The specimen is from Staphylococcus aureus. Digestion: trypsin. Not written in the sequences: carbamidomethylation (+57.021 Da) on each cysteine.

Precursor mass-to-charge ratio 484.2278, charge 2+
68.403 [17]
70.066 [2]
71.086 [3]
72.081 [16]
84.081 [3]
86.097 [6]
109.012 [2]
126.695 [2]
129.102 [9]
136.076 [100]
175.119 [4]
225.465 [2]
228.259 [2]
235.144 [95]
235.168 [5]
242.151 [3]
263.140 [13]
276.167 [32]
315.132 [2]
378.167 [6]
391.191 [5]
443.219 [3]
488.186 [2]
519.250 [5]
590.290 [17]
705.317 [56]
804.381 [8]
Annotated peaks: 175.119 is y1, 276.167 is y2, 391.191 is y3, 519.250 is y4, 590.290 is y5, 705.317 is y6, 804.381 is y7, 263.140 is b2, 378.167 is b3, 235.144 is a2, 315.132 is internal DAQ, 72.081 is Imm-V, 136.076 is Imm-Y
Matches:
  YVDAQDTR, very high
Modifications: none; Formula: C40H62N12O16; Share of listed intensity explained: 85%; Residues the ladder does not order: none